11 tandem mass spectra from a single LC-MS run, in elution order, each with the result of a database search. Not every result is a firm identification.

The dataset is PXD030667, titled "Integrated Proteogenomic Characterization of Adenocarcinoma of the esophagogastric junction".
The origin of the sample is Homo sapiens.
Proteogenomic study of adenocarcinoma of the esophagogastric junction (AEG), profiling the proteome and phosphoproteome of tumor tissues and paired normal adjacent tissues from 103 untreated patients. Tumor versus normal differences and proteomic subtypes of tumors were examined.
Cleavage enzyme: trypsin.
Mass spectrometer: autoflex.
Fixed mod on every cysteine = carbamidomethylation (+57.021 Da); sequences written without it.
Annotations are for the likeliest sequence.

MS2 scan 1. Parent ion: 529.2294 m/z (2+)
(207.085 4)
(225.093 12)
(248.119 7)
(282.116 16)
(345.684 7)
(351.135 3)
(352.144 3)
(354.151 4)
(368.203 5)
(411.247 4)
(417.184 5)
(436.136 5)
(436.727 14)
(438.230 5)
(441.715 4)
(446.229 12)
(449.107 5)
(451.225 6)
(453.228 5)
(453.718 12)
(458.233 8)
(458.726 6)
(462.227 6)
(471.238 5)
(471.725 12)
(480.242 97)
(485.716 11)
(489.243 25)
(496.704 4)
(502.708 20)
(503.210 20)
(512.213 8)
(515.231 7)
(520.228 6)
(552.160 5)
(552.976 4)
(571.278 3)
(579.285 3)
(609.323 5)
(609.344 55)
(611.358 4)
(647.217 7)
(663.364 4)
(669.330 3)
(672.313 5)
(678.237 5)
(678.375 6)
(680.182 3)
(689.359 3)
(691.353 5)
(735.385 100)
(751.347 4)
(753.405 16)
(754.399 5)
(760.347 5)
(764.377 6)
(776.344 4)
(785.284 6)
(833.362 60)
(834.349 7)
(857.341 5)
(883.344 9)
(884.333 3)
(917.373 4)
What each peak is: y3 at 411.247; y5 at 609.344; y6 at 776.344; y7 at 833.362; y7 2+ at 417.184; y8 2+ at 485.716; b3 at 282.116; b6 at 647.217; b8 at 883.344; y6-H3PO4 at 678.375; y7-H3PO4 at 735.385; y7-H3PO4 2+ at 368.203; y8-H3PO4 2+ at 436.727; b2-H2O at 207.085; b4-H3PO4 at 351.135; precursor-H3PO4 2+ at 480.242; precursor-H2O 2+ at 520.228
Proposed peptide: SHGS[Phospho]PTHVR
Assignment confidence: 99%
Runners-up: none close

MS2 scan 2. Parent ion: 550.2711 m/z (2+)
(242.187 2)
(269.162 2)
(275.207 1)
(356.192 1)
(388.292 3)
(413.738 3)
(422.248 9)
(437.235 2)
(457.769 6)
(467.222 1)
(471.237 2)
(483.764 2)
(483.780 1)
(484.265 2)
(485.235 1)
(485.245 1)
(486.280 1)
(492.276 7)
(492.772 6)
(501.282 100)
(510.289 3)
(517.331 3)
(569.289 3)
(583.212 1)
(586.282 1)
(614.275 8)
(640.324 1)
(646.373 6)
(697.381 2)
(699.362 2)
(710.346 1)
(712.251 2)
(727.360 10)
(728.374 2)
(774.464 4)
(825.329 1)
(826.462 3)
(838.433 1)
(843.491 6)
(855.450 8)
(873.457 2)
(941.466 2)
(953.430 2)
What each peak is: y2 at 275.207; y3 at 388.292; y4 at 517.331; y5 at 646.373; y6 at 774.464; y7 at 941.466; y7 2+ at 471.237; b5 at 583.212; b6 at 712.251; b7 at 825.329; b8 at 953.430; y7-H3PO4 at 843.491; y7-H3PO4 2+ at 422.248; y8-H3PO4 2+ at 457.769; b4-H3PO4 at 356.192; b5-H3PO4 at 485.235; b6-H3PO4 at 614.275; b7-H3PO4 at 727.360; b8-H3PO4 at 855.450; precursor-H3PO4 2+ at 501.282; internal LK at 242.187
Proposed peptide: SAS[Phospho]KEELKK
Assignment confidence: 99%
Runners-up: none close

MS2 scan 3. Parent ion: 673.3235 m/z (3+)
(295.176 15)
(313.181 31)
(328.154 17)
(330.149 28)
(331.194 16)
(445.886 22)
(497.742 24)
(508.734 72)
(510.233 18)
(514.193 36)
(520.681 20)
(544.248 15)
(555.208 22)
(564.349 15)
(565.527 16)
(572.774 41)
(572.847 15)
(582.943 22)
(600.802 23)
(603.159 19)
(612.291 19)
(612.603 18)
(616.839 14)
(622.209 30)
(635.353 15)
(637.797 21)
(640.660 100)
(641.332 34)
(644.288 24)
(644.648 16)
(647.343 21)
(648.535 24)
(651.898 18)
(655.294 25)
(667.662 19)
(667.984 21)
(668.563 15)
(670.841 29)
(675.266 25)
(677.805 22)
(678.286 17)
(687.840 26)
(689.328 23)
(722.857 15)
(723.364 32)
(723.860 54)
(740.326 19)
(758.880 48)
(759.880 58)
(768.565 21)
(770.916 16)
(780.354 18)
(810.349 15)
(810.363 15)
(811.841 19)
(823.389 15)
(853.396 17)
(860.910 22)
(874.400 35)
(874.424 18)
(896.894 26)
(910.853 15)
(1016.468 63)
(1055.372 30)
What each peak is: y3 at 331.194; y6 at 689.328; y9 at 1016.468; y9 2+ at 508.734; y10 2+ at 572.774; y12 2+ at 670.841; b6 at 678.286; b8 at 874.400; b11 2+ at 600.802; y3-H2O at 313.181; b3-H3PO4 at 295.176; precursor-H3PO4 3+ at 640.660; precursor-NH3 3+ at 667.662
Proposed peptide: S[Phospho]PKSPTPVKPTEPCTPSK
Assignment confidence: 40%
Runners-up: SPKS[Phospho]PTPVKPTEPCTPSK (35%); SPKSPT[Phospho]PVKPTEPCTPSK (15%)

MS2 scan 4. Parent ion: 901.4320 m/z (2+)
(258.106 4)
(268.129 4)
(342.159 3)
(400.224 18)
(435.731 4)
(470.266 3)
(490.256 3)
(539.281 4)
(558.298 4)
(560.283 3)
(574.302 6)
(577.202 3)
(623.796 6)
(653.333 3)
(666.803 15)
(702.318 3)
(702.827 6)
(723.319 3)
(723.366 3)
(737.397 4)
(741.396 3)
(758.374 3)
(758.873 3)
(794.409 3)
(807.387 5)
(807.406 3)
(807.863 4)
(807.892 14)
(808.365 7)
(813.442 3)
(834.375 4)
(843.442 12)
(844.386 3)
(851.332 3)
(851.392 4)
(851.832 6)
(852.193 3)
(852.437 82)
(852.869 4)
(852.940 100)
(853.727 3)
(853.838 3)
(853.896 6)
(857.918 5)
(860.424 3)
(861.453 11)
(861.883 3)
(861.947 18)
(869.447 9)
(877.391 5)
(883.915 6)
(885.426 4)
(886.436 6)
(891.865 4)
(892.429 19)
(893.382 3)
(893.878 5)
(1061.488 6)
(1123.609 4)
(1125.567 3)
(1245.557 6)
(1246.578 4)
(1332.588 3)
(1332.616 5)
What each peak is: y3 at 400.224; y5 at 723.319; y7 at 877.391; y9 at 1061.488; y11 at 1245.557; y12 at 1332.616; y12 2+ at 666.803; y13 2+ at 702.318; y14 2+ at 758.873; y15 2+ at 807.387; y16 2+ at 857.918; b5 at 470.266; y11-H3PO4 2+ at 574.302; y13-H3PO4 2+ at 653.333; b3-H2O at 268.129; b6-H2O at 539.281; b8-H2O at 723.366; precursor-H3PO4 2+ at 852.437; precursor-H2O 2+ at 892.429; precursor-H3PO4 2+ M+1 at 852.940
Proposed peptide: STPLASPSPSPGRS[Phospho]PQR
Assignment confidence: 90%
Runners-up: STPLASPSPS[Phospho]PGRSPQR (5%)

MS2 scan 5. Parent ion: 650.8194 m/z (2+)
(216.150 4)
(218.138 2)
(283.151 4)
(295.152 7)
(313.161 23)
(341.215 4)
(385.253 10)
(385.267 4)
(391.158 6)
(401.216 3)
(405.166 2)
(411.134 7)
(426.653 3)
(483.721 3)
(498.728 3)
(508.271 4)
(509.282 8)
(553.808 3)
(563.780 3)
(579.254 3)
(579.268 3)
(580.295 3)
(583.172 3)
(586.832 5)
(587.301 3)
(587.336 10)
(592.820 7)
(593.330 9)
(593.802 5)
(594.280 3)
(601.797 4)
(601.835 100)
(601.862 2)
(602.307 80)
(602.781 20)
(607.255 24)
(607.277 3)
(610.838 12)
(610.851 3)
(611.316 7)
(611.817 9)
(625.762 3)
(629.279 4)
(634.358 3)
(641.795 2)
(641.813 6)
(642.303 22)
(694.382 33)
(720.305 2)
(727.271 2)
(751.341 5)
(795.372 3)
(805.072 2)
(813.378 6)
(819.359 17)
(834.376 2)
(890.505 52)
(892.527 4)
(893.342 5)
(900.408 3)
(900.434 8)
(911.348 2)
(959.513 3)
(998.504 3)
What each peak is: y3 at 401.216; y6 at 694.382; y8 at 890.505; b3 at 411.134; b5 at 607.255; b8 at 900.434; y5-NH3 at 580.295; y9-H3PO4 at 959.513; b3-H3PO4 at 313.161; b5-H3PO4 at 509.282; precursor-H3PO4 2+ at 601.835; precursor-H2O 2+ at 641.813; precursor-NH3 2+ at 642.303
Proposed peptide: RSS[Phospho]PVPPVPER
Assignment confidence: 75%
Runners-up: none close

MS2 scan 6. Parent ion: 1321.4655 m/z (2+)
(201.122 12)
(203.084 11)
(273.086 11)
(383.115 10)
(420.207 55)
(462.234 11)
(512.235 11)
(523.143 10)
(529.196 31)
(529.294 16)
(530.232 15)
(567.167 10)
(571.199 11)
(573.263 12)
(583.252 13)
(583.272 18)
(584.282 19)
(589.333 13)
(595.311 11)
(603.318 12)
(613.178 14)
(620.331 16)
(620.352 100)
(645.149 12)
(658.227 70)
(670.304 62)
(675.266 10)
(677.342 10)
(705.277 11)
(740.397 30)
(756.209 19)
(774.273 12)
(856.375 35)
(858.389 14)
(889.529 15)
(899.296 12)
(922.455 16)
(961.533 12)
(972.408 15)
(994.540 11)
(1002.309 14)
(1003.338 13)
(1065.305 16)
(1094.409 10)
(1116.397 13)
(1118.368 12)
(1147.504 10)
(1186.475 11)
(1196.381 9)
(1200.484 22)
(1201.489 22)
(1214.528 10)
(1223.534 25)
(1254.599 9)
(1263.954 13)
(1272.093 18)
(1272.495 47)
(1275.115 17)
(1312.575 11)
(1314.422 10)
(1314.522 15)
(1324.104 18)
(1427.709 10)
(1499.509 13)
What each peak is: y4 at 420.207; y5 at 583.272; y6 at 670.304; y7 at 856.375; y10 at 1200.484; y11 at 1314.522; b6 at 756.209; b6-H3PO4 at 658.227; y10 M+1 at 1201.489
Proposed peptide: S[Phospho]ESDQEDNDDINDNDWSYGSEK
Assignment confidence: 75%
Runners-up: SES[Phospho]DQEDNDDINDNDWSYGSEK (15%)

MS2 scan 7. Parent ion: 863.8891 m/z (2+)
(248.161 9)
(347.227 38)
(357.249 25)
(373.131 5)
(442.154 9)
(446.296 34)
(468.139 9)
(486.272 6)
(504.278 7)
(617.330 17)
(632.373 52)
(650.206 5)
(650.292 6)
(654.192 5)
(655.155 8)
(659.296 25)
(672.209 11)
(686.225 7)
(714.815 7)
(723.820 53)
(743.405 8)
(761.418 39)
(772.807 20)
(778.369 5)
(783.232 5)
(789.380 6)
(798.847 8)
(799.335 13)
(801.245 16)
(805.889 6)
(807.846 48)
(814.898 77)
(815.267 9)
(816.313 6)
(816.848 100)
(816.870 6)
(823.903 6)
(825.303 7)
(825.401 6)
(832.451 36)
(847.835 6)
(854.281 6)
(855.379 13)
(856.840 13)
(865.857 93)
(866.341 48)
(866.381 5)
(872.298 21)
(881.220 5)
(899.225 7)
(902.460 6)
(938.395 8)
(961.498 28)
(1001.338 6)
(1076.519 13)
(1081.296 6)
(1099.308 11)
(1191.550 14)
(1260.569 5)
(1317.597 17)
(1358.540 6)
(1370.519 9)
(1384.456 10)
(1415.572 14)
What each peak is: y3 at 357.249; y5 at 617.330; y7 at 789.380; y8 at 902.460; b4 at 486.272; b7 at 825.303; b8 at 938.395; b12 at 1370.519; precursor-H3PO4 2+ at 814.898; precursor-NH3 2+ at 855.379
Proposed peptide: TLDRS[Phospho]GDLGDMEPLK
Assignment confidence: 65%
Runners-up: T[Phospho]LDRSGDLGDMEPLK (20%)

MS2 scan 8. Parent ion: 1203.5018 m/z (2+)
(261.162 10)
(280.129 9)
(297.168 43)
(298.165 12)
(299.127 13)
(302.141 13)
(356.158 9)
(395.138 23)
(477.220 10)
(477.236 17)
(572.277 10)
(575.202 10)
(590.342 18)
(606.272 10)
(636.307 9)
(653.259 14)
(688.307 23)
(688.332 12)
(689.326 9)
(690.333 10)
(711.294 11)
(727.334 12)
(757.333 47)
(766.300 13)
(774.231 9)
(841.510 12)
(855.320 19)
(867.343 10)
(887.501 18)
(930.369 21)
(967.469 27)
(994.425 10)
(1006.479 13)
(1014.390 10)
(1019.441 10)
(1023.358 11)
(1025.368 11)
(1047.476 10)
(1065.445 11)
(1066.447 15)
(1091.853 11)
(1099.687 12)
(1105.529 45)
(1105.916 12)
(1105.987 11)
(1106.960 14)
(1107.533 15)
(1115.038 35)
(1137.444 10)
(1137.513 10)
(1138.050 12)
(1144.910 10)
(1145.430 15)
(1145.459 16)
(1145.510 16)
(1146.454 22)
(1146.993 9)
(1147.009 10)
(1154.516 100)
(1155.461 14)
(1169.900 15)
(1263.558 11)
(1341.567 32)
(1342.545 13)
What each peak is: y4 at 477.236; y5 at 606.272; y6 at 766.300; y9 at 1145.430; y11 at 1341.567; b3 at 395.138; b6 at 688.307; b7 at 855.320; b9 at 1065.445; b3-H3PO4 at 297.168; b6-H3PO4 at 590.342; b7-H3PO4 at 757.333; b9-H3PO4 at 967.469; b10-NH3 at 1145.459; b13-H3PO4 2+ at 690.333; precursor-H3PO4 2+ at 1154.516; b10-NH3 M+1 at 1146.454
Proposed peptide: RAS[Phospho]PPVS[Phospho]PIPVSEYCESENK
Assignment confidence: 90%
Runners-up: none close

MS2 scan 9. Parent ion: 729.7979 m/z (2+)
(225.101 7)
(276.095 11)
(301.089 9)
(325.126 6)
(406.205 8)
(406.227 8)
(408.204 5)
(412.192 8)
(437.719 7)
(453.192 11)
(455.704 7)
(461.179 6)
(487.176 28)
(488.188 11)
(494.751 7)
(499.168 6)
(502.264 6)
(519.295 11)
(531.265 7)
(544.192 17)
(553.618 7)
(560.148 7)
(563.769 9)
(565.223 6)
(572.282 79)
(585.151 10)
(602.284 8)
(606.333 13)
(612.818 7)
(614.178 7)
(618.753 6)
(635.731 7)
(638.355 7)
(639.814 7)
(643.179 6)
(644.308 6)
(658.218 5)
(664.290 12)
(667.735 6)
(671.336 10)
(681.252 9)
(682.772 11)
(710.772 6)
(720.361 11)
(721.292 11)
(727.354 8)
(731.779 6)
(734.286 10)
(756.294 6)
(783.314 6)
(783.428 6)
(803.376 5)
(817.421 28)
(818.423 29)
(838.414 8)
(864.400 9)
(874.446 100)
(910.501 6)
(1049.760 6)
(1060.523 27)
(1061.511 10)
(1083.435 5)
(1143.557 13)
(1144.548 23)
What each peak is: y3 at 406.205; y4 at 519.295; y5 at 606.333; y6 at 720.361; y7 at 817.421; y8 at 874.446; y8 2+ at 437.719; y9 at 1060.523; b4 at 585.151; y4-NH3 at 502.264; y10-H3PO4 at 1143.557; y10-H3PO4 2+ at 572.282; b4-H3PO4 at 487.176; b5-H3PO4 at 544.192; precursor-NH3 2+ at 721.292; y7 M+1 at 818.423
Proposed peptide: GCT[Phospho]WGPNSIQMK
Assignment confidence: 99%
Runners-up: none close

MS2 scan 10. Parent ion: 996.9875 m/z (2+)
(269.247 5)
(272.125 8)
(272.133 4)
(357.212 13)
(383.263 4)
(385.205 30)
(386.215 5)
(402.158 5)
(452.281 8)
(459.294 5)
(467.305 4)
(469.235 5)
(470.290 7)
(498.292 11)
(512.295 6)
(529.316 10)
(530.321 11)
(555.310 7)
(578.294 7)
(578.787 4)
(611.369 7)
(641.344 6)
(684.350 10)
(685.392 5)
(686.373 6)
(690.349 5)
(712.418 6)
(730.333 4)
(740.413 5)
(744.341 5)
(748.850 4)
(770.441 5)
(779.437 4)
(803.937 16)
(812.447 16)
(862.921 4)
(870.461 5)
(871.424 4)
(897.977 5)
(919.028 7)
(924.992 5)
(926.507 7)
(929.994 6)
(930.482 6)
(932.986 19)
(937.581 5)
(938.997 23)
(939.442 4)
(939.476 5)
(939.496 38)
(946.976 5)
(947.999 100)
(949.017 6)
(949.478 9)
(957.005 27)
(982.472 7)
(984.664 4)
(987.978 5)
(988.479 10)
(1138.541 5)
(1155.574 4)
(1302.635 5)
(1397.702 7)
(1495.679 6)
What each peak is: y4 at 529.316; y13 at 1495.679; b3 at 272.125; b4 at 385.205; b5 at 498.292; b6 at 611.369; b7 at 740.413; y4-NH3 at 512.295; y8-H3PO4 at 871.424; y11-H3PO4 at 1155.574; y11-H3PO4 2+ at 578.294; y13-H3PO4 at 1397.702; a4 at 357.212; a5 at 470.290; a7 at 712.418; precursor-H3PO4 2+ at 947.999; precursor-H2O 2+ at 987.978; precursor-NH3 2+ at 988.479; internal QGES at 402.158
Proposed peptide: GVDLLLEGVQGESS[Phospho]PTRR
Assignment confidence: 75%
Runners-up: GVDLLLEGVQGES[Phospho]SPTRR (15%)

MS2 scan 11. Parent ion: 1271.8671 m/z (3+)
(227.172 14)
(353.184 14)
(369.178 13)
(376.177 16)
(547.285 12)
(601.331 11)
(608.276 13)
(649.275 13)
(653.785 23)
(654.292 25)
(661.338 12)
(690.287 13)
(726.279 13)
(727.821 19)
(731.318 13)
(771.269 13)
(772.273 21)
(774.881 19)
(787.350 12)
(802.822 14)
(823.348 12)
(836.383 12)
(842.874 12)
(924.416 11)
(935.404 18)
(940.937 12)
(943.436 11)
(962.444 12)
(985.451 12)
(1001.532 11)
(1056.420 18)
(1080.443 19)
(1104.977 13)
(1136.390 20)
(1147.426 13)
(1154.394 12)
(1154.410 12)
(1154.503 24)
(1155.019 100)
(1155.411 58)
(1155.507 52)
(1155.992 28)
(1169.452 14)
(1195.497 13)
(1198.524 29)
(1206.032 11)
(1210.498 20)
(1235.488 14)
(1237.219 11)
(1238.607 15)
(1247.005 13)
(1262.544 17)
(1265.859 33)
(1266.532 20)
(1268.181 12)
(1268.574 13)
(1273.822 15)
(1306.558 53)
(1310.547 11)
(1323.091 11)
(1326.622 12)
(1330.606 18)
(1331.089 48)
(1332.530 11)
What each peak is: y7 at 836.383; y9 at 1080.443; y11 at 1306.558; y11 2+ at 653.785; y20 2+ at 1154.503; y24 2+ at 1330.606; b11 at 1154.410; b11-H3PO4 at 1056.420; b11-H2O at 1136.390; precursor-H2O 3+ at 1265.859; y11 2+ M+1 at 654.292
Proposed peptide: DYSPGDS[Phospho]PPGTPPASPPSSAWQTFPEEDSDSPQFR
Assignment confidence: 30%
Runners-up: DYS[Phospho]PGDSPPGTPPASPPSSAWQTFPEEDSDSPQFR (20%); DY[Phospho]SPGDSPPGTPPASPPSSAWQTFPEEDSDSPQFR (5%)